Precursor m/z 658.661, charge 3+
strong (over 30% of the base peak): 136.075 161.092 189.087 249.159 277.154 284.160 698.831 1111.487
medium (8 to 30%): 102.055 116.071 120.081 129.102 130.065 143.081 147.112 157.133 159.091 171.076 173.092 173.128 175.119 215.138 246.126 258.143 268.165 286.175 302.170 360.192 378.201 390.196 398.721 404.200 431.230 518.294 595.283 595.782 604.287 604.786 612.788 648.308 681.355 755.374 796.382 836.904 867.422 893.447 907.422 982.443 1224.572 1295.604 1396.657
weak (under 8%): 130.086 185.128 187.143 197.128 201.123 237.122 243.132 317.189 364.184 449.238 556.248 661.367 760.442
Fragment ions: 147.112: y1, 390.196: y3, 518.294: y4, 681.355: y5, 796.382: y6, 867.422: y7, 982.443: y8, 1111.487: y9, 556.248: y9(2+), 1224.572: y10, 612.788: y10(2+), 1295.604: y11, 648.308: y11(2+), 1396.657: y12, 698.831: y12(2+), 755.374: y13(2+), 836.904: y14(2+), 893.447: y15(2+), 189.087: b2, 302.170: b3, 129.102: y1-H2O, 130.086: y1-NH3, 258.143: y2-H2O, 171.076: b2-H2O, 284.160: b3-H2O, 161.092: a2, 157.133: int AI-CO, 173.092: int TA, 173.128: int SL-CO, 185.128: int AI, 187.143: int LT-CO, 197.128: int LT-H2O, 201.123: int SL, 215.138: int LT, 243.132: int IE, 249.159: int LY-CO, 268.165: int LTA-H2O, 277.154: int LY, 286.175: int LTA, 360.192: int YLT-H2O, 364.184: int SLY, 378.201: int YLT, 449.238: int YLTA, 102.055: immonium E, 136.075: immonium Y
Top hit: TSLYLTAIEDADYKNEK [secure, 99%]
Elemental formula: C87H136N20O32; Theoretical neutral mass: 1972.9630 Da; Explained intensity: 80%; Bond coverage: 14 of 16; Order not shown by the fragments: T1-S2, N15-E16

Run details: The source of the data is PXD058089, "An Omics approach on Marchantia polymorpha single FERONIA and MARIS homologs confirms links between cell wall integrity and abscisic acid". The sample is from Marchantia polymorpha. Recorded for this sample: run type: fraction series; material: thallus with rhizoids; pooled conditions: Tak-1, Tak-2, Mpfer-1, Mpmri-1; extract: strong cation exchange fractionation; fraction: SCX fraction 8. The proteins underwent trypsin digestion. Instrument: Q Exactive Plus (fragmentation by HCD).